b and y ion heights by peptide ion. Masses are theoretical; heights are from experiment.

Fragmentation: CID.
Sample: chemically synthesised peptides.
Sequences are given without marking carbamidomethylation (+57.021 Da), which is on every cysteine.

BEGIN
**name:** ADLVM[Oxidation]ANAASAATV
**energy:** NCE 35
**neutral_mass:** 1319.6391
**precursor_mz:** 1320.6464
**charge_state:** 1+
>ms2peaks
MZ:590.3144 i:4 id:y7
MZ:704.3574 i:5 id:y8
MZ:731.3392 i:6 id:b7
MZ:802.3763 i:18 id:b8
MZ:873.4135 i:37 id:b9
MZ:922.4299 i:4 id:y10
MZ:960.4455 i:21 id:b10
MZ:1021.4983 i:5 id:y11
MZ:1031.4827 i:65 id:b11
MZ:1102.5198 i:100 id:b12
MZ:1134.5823 i:3 id:y12
MZ:1203.5674 i:83 id:b13
END

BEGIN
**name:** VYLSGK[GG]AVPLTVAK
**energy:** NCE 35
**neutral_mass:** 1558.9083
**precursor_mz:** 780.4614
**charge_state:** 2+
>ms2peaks
MZ:263.1390 i:6 id:b2
MZ:317.2183 i:3 id:y3
MZ:376.2231 i:3 id:b3
MZ:418.2660 i:5 id:y4
MZ:463.2551 i:3 id:b4
MZ:520.2766 i:2 id:b5
MZ:520.8268 i:4 id:y9^2
MZ:531.3501 i:1 id:y5
MZ:549.3375 i:5 id:y10^2
MZ:571.8320 i:5 id:b10^2
MZ:592.8535 i:19 id:y11^2
MZ:628.4028 i:100 id:y6
MZ:649.3956 i:40 id:y12^2
MZ:671.8901 i:3 id:b12^2
MZ:707.4086 i:1 id:b13^2
MZ:727.4713 i:25 id:y7
MZ:730.9272 i:7 id:y13^2
MZ:762.4145 i:27 id:b6
MZ:798.5084 i:38 id:y8
MZ:833.4516 i:11 id:b7
MZ:932.5200 i:49 id:b8
MZ:1040.6462 i:8 id:y9
MZ:1097.6677 i:19 id:y10
MZ:1142.6569 i:3 id:b10
MZ:1184.6997 i:23 id:y11
MZ:1243.7045 i:3 id:b11
MZ:1297.7838 i:4 id:y12
MZ:1342.7729 i:6 id:b12
MZ:1413.8101 i:3 id:b13
END

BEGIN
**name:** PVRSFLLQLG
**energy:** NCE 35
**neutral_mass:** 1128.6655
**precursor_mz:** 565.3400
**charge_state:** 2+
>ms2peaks
MZ:189.1234 i:7 id:y2
MZ:197.1284 i:2 id:b2
MZ:317.1819 i:6 id:y3
MZ:350.7107 i:1 id:b6^2
MZ:353.2296 i:9 id:b3
MZ:407.2527 i:8 id:b7^2
MZ:430.2660 i:14 id:y4
MZ:440.2616 i:1 id:b4
MZ:467.2794 i:1 id:y8^2
MZ:471.2820 i:100 id:b8^2
MZ:516.8137 i:13 id:y9^2
MZ:527.8240 i:75 id:b9^2
MZ:543.3501 i:5 id:y5
MZ:587.3300 i:5 id:b5
MZ:700.4141 i:22 id:b6
MZ:777.4505 i:1 id:y7
MZ:813.4981 i:34 id:b7
MZ:933.5516 i:3 id:y8
MZ:941.5567 i:44 id:b8
END

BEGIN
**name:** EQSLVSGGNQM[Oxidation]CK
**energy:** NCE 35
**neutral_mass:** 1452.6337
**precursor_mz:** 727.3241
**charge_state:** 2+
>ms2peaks
MZ:258.1085 i:2 id:b2
MZ:307.1435 i:3 id:y2
MZ:345.1405 i:1 id:b3
MZ:454.1789 i:8 id:y3
MZ:458.2245 i:2 id:b4
MZ:555.2575 i:2 id:y10^2
MZ:557.2930 i:8 id:b5
MZ:582.2374 i:4 id:y4
MZ:598.7736 i:5 id:y11^2
MZ:644.3250 i:4 id:b6
MZ:696.2803 i:6 id:y5
MZ:701.3464 i:2 id:b7
MZ:753.3018 i:8 id:y6
MZ:810.3233 i:32 id:y7
MZ:897.3553 i:100 id:y8
MZ:996.4237 i:23 id:y9
MZ:1000.4694 i:2 id:b10
MZ:1109.5078 i:3 id:y10
MZ:1147.5048 i:1 id:b11
MZ:1196.5398 i:7 id:y11
END

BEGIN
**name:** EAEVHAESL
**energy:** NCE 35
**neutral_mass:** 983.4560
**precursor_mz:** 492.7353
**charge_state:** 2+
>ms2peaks
MZ:201.0870 i:11 id:b2
MZ:219.1339 i:100 id:y2
MZ:330.1296 i:4 id:b3
MZ:348.1765 i:3 id:y3
MZ:383.6719 i:8 id:b7^2
MZ:392.6954 i:7 id:y7^2
MZ:419.2137 i:21 id:y4
MZ:427.1880 i:29 id:b8^2
MZ:428.2140 i:8 id:y8^2
MZ:429.1980 i:1 id:b4
MZ:556.2725 i:15 id:y5
MZ:566.2569 i:3 id:b5
MZ:637.2940 i:3 id:b6
MZ:655.3409 i:10 id:y6
MZ:766.3366 i:22 id:b7
MZ:784.3835 i:10 id:y7
MZ:853.3687 i:10 id:b8
END

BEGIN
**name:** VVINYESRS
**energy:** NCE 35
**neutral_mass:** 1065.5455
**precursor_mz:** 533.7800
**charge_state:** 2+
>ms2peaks
MZ:199.1441 i:30 id:b2
MZ:239.6164 i:1 id:y4^2
MZ:262.1510 i:4 id:y2
MZ:312.2282 i:10 id:b3
MZ:349.1830 i:15 id:y3
MZ:378.1696 i:5 id:y6^2
MZ:426.2711 i:14 id:b4
MZ:434.7116 i:46 id:y7^2
MZ:478.2256 i:36 id:y4
MZ:481.2587 i:85 id:b8^2
MZ:484.2458 i:4 id:y8^2
MZ:589.3344 i:12 id:b5
MZ:641.2889 i:30 id:y5
MZ:718.3770 i:6 id:b6
MZ:755.3318 i:58 id:y6
MZ:805.4091 i:2 id:b7
MZ:868.4159 i:100 id:y7
MZ:961.5101 i:4 id:b8
MZ:967.4843 i:3 id:y8
END

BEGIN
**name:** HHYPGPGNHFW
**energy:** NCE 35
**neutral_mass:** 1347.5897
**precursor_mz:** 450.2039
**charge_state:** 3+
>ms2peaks
MZ:205.0972 i:16 id:y1
MZ:219.5979 i:2 id:b3^2
MZ:268.1242 i:4 id:b4^2
MZ:275.1251 i:15 id:b2
MZ:296.6350 i:39 id:b5^2
MZ:302.1373 i:1 id:y4^2
MZ:345.1613 i:5 id:b6^2
MZ:352.1656 i:14 id:y2
MZ:373.6721 i:4 id:b7^2
MZ:379.1745 i:100 id:y6^2
MZ:407.6852 i:2 id:y7^2
MZ:430.6935 i:5 id:b8^2
MZ:438.1884 i:48 id:b3
MZ:456.2116 i:3 id:y8^2
MZ:489.2245 i:2 id:y3
MZ:499.2230 i:27 id:b9^2
MZ:537.7432 i:8 id:y9^2
MZ:572.7572 i:36 id:b10^2
MZ:592.2626 i:38 id:b5
MZ:603.2674 i:4 id:y4
MZ:660.2889 i:12 id:y5
MZ:757.3416 i:24 id:y6
MZ:814.3631 i:5 id:y7
END

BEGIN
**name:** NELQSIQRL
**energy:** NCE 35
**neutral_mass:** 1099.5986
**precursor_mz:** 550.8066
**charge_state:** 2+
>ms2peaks
MZ:244.0928 i:29 id:b2
MZ:288.2030 i:18 id:y2
MZ:357.1768 i:39 id:b3
MZ:372.7218 i:4 id:y6^2
MZ:416.2616 i:38 id:y3
MZ:429.2638 i:11 id:y7^2
MZ:485.2354 i:100 id:b4
MZ:493.7851 i:19 id:y8^2
MZ:529.3456 i:21 id:y4
MZ:572.2675 i:6 id:b5
MZ:616.3777 i:60 id:y5
MZ:685.3515 i:9 id:b6
MZ:744.4363 i:55 id:y6
MZ:813.4101 i:6 id:b7
MZ:857.5203 i:48 id:y7
MZ:969.5112 i:3 id:b8
END

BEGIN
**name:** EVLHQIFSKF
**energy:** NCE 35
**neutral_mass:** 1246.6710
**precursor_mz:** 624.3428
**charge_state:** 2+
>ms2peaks
MZ:229.1183 i:5 id:b2
MZ:294.1812 i:14 id:y2
MZ:381.2133 i:23 id:y3
MZ:453.7452 i:14 id:y7^2
MZ:477.7558 i:9 id:b8^2
MZ:479.2613 i:14 id:b4
MZ:510.2873 i:50 id:y8^2
MZ:528.2817 i:59 id:y4
MZ:541.8033 i:100 id:b9^2
MZ:559.8215 i:23 id:y9^2
MZ:607.3198 i:27 id:b5
MZ:641.3657 i:18 id:y5
MZ:720.4039 i:36 id:b6
MZ:769.4243 i:23 id:y6
MZ:867.4723 i:55 id:b7
MZ:906.4832 i:27 id:y7
MZ:954.5043 i:36 id:b8
MZ:1019.5673 i:9 id:y8
MZ:1082.5994 i:18 id:b9
END

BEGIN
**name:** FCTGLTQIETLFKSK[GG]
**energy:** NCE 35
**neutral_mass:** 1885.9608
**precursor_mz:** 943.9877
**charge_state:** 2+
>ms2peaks
MZ:308.1064 i:7 id:b2
MZ:348.1878 i:56 id:y2
MZ:409.1540 i:7 id:b3
MZ:466.1755 i:6 id:b4
MZ:476.2827 i:70 id:y3
MZ:540.3084 i:1 id:y8^2
MZ:579.2595 i:10 id:b5
MZ:604.3377 i:2 id:y9^2
MZ:623.3511 i:100 id:y4
MZ:654.8615 i:4 id:y10^2
MZ:680.3073 i:8 id:b6
MZ:711.4036 i:4 id:y11^2
MZ:736.4352 i:43 id:y5
MZ:739.9143 i:13 id:y12^2
MZ:770.3974 i:2 id:b13^2
MZ:790.4381 i:50 id:y13^2
MZ:808.3658 i:19 id:b7
MZ:813.9135 i:12 id:b14^2
MZ:837.4828 i:87 id:y6
MZ:870.4535 i:16 id:y14^2
MZ:921.4499 i:54 id:b8
MZ:966.5255 i:83 id:y7
MZ:1050.4924 i:18 id:b9
MZ:1079.6095 i:70 id:y8
MZ:1151.5402 i:8 id:b10
MZ:1207.6681 i:46 id:y9
MZ:1264.6241 i:27 id:b11
MZ:1308.7158 i:75 id:y10
MZ:1411.6926 i:24 id:b12
MZ:1421.7998 i:14 id:y11
MZ:1478.8213 i:22 id:y12
MZ:1539.7876 i:15 id:b13
MZ:1579.8690 i:22 id:y13
MZ:1626.8196 i:27 id:b14
MZ:1739.8997 i:2 id:y14
END

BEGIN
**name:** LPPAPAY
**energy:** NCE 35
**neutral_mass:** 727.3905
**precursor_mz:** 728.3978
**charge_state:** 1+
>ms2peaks
MZ:211.1441 i:1 id:b2
MZ:253.1183 i:1 id:y2
MZ:308.1969 i:3 id:b3
MZ:350.1711 i:50 id:y3
MZ:379.2340 i:22 id:b4
MZ:421.2082 i:2 id:y4
MZ:476.2867 i:3 id:b5
MZ:518.2609 i:100 id:y5
MZ:547.3239 i:16 id:b6
MZ:615.3137 i:1 id:y6
END

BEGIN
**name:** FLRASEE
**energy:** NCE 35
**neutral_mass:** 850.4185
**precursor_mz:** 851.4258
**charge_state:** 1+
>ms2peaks
MZ:261.1598 i:4 id:b2
MZ:277.1030 i:2 id:y2
MZ:364.1351 i:1 id:y3
MZ:417.2609 i:27 id:b3
MZ:435.1722 i:7 id:y4
MZ:488.2980 i:10 id:b4
MZ:575.3300 i:14 id:b5
MZ:591.2733 i:18 id:y5
MZ:704.3726 i:100 id:b6
END

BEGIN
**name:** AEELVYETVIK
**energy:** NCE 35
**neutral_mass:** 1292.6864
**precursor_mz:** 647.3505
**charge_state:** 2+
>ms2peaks
MZ:201.0870 i:7 id:b2
MZ:260.1969 i:4 id:y2
MZ:330.1296 i:11 id:b3
MZ:359.2653 i:6 id:y3
MZ:426.2473 i:1 id:y7^2
MZ:443.2137 i:20 id:b4
MZ:460.3130 i:15 id:y4
MZ:542.2820 i:43 id:b5
MZ:547.3106 i:7 id:y9^2
MZ:589.3555 i:19 id:y5
MZ:705.3454 i:11 id:b6
MZ:752.4189 i:100 id:y6
MZ:834.3880 i:10 id:b7
MZ:851.4873 i:42 id:y7
MZ:935.4357 i:6 id:b8
MZ:964.5714 i:17 id:y8
MZ:1034.5040 i:4 id:b9
MZ:1093.6140 i:17 id:y9
MZ:1147.5881 i:10 id:b10
END